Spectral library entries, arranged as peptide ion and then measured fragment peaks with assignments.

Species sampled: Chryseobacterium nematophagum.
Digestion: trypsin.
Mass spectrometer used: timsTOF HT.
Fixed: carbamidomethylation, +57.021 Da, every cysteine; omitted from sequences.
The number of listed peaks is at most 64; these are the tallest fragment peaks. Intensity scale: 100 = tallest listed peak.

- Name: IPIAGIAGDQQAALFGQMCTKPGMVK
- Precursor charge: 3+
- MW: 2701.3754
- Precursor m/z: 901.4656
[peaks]
333.156(1) (internal FGQ)
339.201(2) (internal PIAG)
372.148(1)
395.266(5) (b4)
413.244(1)
452.288(7) (b5)
523.325(2) (internal PIAGIA)
531.298(11) (y5)
532.796(4)
537.376(4) (a6)
565.369(7) (b6)
571.252(1)
603.828(4)
619.804(1)
636.405(7) (b7)
642.285(1)
659.389(3) (y6)
741.350(2)
748.878(3) (y13^2)
760.442(2) (y7)
788.391(2)
808.449(3)
808.464(3) (b9)
823.432(2)
842.396(2)
920.471(6) (y8)
936.521(2) (b10)
937.524(2)
953.540(4)
1033.988(5) (y19^2)
1051.506(4) (y9)
1064.572(12) (b11)
1070.033(4)
1135.613(24) (b12)
1179.553(2)
1179.581(2) (y10)
1188.630(2) (b13-H2O)
1206.648(8) (b13)
1236.585(8) (y11)
1295.670(2)
1319.726(2)
1319.734(8) (b14)
1383.669(11) (y12)
1384.638(2)
1567.761(3) (y14)
1638.825(4) (y15)
1747.882(4)
2066.942(2)
2066.982(16) (y19)
2068.039(2)
2120.986(2) (y20-NH3)
2138.025(26) (y20)
2250.103(6)
2308.117(13) (y22)
2310.140(10)
2362.126(2) (y23-NH3)
2379.167(24) (y23)
2492.254(18) (y24)
2571.259(3) (y25-H2O)
2589.306(50) (y25)
2685.359(3)
2701.292(2)
2702.394(100) (precursor)
2704.215(2)
Reliability: confident, 99%

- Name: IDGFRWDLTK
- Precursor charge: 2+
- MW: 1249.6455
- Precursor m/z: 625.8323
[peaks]
280.147(2)
297.681(2)
330.105(2)
343.233(3) (y3-H2O)
361.248(2) (y3)
441.187(3)
450.199(3)
459.197(2)
471.251(2)
489.221(2)
502.772(2) (y8-H2O^2)
511.791(2)
517.341(3)
518.311(2)
532.331(2)
551.797(3)
575.242(2)
593.308(2)
605.633(2)
610.359(2)
635.343(4)
639.303(2)
647.319(2)
662.304(11)
662.318(4)
662.336(4)
709.872(2)
716.349(2)
775.388(6) (b6)
777.334(6)
793.381(4)
818.451(3) (y6)
822.453(7)
843.959(3)
881.443(6)
890.406(3)
890.415(27) (b7)
924.503(3)
950.529(4)
951.500(2)
951.544(2)
959.494(3)
975.501(3) (a8)
990.591(3)
992.515(3)
1003.498(8) (b8)
1010.467(2)
1022.544(36) (y8)
1036.573(4)
1065.546(3)
1065.572(2)
1076.564(2)
1080.546(3)
1104.537(6)
1104.556(3) (b9)
1116.547(3)
1120.539(2) (y9-NH3)
1122.599(2)
1136.580(5)
1137.557(7) (y9)
1137.581(8)
1232.639(10)
1250.656(100) (precursor)
1252.596(4)
Reliability: confident, 99%

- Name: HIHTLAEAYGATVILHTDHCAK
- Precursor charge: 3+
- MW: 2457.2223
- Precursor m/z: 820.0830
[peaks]
370.200(10) (b3-H2O)
402.225(9)
515.240(20) (y4)
518.769(9) (b9^2)
547.272(7) (b10^2)
597.307(7) (y10^2)
602.337(11) (b5)
611.292(6)
615.314(8)
623.312(39)
633.321(19) (b12^2)
673.372(13) (b6)
673.841(19) (b13-H2O^2)
674.356(12) (y12-H2O^2)
731.308(16) (y6)
731.329(10)
737.037(16)
740.396(11)
747.708(6)
771.372(10)
774.731(7)
789.377(6)
789.739(7)
793.390(12) (y14^2)
802.415(9) (b7)
808.408(10)
810.886(6)
868.370(69) (y7)
868.389(10)
873.452(11)
873.463(24) (b8)
893.438(12) (y16^2)
928.970(7) (y17^2)
981.448(27) (y8)
981.470(16)
1094.547(48) (y9)
1094.559(9)
1096.052(14) (y20-NH3^2)
1104.552(68) (y20^2)
1161.093(10) (y21^2)
1164.579(12) (b11)
1248.622(31)
1364.707(18) (b13)
1422.726(10) (y13)
1477.786(22) (b14)
1585.805(9) (y14)
1639.748(9)
1640.802(9)
1655.834(12)
1856.889(14) (y17)
1943.976(13) (b18)
1969.987(22) (y18)
2062.009(9)
2070.037(40)
2073.042(17)
2081.068(11) (b19)
2190.079(19) (y20-H2O)
2208.088(100) (y20)
2210.073(25)
2323.173(10)
2422.205(10)
2424.218(10)
2440.222(58)
2460.173(20)
Reliability: confident, 99%

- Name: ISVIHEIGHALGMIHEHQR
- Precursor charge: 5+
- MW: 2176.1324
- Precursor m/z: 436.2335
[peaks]
249.098(6)
251.151(12) (internal IH)
286.144(6)
288.166(7)
303.178(13) (y2)
323.158(11)
353.671(11) (y5^2)
353.679(6)
380.191(11) (internal IHE)
380.203(7)
391.213(14)
438.215(17)
440.237(39) (y3)
440.248(12)
462.903(12)
500.598(9)
504.248(30) (y8^2)
516.282(15)
517.025(6)
534.240(6)
550.275(7)
552.252(9) (y4-NH3)
560.797(12) (y9^2)
566.289(16)
566.303(7)
568.255(14)
568.271(7)
569.279(63) (y4)
570.270(11)
574.274(26)
583.297(8)
587.797(8) (y10-NH3^2)
645.312(12)
659.368(8)
678.374(16)
680.355(8)
681.348(8)
687.349(8)
689.312(6) (y5-NH3)
706.326(22)
706.342(100) (y5)
722.351(7)
736.404(13) (b14^2)
737.387(6)
757.410(13)
815.415(29)
818.414(38)
819.428(25) (y6)
848.477(6)
946.463(9)
947.454(10)
1007.490(66) (y8)
1008.478(25)
1031.537(15)
1114.603(16)
1120.569(24) (y9)
1169.661(10)
1191.605(42) (y10)
1328.662(12) (y11)
1385.685(10) (y12)
1479.775(8)
1609.810(13) (y14-H2O)
1629.846(7)
1764.885(13) (y15)
Reliability: confident, 99%

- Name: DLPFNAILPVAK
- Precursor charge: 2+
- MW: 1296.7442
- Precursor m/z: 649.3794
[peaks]
217.138(4)
245.126(3)
245.132(2)
262.111(2)
283.138(2)
284.092(2)
299.166(2)
326.163(2)
331.173(2)
359.170(6) (internal PFN)
360.178(4)
414.249(2)
414.273(30) (y4)
415.283(4)
418.253(1)
429.213(2)
430.211(8) (internal PFNA)
431.202(3)
474.202(2)
498.267(2)
509.344(2)
515.294(2)
515.311(3)
526.271(2)
527.321(1)
527.351(15) (y5)
535.761(2)
543.293(9) (internal PFNAI)
546.266(2)
567.334(2)
588.340(3)
596.862(2)
628.381(3)
639.353(3)
639.369(4)
640.336(3)
640.441(21) (y6)
641.295(4) (b6-NH3)
656.374(14) (internal PFNAIL)
658.314(1) (b6)
659.319(2)
711.477(11) (y7)
718.259(2)
736.406(2)
744.469(2)
745.469(2)
771.407(4) (b7)
772.386(2)
825.519(61) (y8)
826.551(2)
836.488(6)
852.489(3)
852.500(2)
857.562(3)
879.507(2)
918.485(3)
923.531(3)
956.557(2)
972.589(13) (y9)
972.603(9)
973.580(6)
1052.616(14) (y10-NH3)
1069.642(100) (y10)
1069.659(4)
Reliability: confident, 99%